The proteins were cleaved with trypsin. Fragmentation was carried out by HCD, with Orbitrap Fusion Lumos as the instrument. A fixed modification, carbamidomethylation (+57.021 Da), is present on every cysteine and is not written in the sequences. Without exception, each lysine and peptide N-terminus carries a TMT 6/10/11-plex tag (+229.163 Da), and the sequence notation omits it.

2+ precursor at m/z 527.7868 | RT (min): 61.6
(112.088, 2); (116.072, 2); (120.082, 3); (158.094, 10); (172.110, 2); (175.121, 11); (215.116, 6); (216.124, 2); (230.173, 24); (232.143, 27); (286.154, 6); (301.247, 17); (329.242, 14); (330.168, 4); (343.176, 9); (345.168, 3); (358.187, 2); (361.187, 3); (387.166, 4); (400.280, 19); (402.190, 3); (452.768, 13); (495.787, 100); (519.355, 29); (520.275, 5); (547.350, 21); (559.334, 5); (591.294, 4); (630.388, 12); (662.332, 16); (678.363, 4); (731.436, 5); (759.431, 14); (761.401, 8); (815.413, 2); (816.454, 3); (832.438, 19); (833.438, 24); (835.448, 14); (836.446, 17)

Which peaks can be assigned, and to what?
175.121,y1
232.143,y2
361.187,y3
329.242,b1
400.280,b2
547.350,b3
158.094,y1-NH3
215.116,y2-NH3
343.176,y3-H2O
591.294,y5-CH4SO
662.332,y6-CH4SO
630.388,b4-CH4SO
759.431,b5-CH4SO
816.454,b6-CH4SO
301.247,a1
519.355,a3
495.787,precursor-CH4SO(2+)
112.088,imm(R-NH3)
120.082,imm(F)
230.173,tag ion

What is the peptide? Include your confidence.
VAFM[+15.9949]EGR
Conf.: 0.99